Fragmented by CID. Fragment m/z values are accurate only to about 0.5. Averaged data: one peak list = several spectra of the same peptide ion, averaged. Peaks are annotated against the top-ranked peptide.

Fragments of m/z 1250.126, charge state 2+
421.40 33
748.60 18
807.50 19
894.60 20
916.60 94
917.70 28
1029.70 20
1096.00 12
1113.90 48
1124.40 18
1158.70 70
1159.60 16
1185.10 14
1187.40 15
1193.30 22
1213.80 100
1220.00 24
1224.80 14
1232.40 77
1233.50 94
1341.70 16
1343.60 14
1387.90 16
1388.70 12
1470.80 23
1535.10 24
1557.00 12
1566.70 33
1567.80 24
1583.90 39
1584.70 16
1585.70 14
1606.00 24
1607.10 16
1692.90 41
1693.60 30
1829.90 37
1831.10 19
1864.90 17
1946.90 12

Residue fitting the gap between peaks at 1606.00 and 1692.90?
The gap comes to 86.90. The residue that fits is serine (S), residue mass 87.03.

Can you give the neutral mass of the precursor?
2498.237 Da, obtained as 2 × (m/z − 1.00728).

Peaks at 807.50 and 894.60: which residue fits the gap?
Gap: 87.10 | Match: serine (S) | Residue mass: 87.03

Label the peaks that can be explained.
- 421.40: y3+
- 748.60: y6+
- 916.60: y8+
- 1029.70: y9+
- 1158.70: y10+
- 1387.90: y12+
- 1535.10: y13+
- 1606.00: y14+
- 1692.90: y15+
- 1829.90: y16+
- 1193.30: y21++
- 807.50: b7+
- 894.60: b8+
- 1341.70: b12+
- 1470.80: b13+
- 1583.90: b14+
- 1864.90: b17+
- 917.70: y8+ iso1
- 1159.60: y10+ iso1
- 1607.10: y14+ iso1
- 1831.10: y16+ iso1

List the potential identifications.
NC(cam)GKPLHSAFNDEIPAIVDVFR
How sure: 99%

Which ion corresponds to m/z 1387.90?
At m/z 1387.90 the ion is y12+, which denotes the last 12 residues (NDEIPAIVDVFR), charge 1+.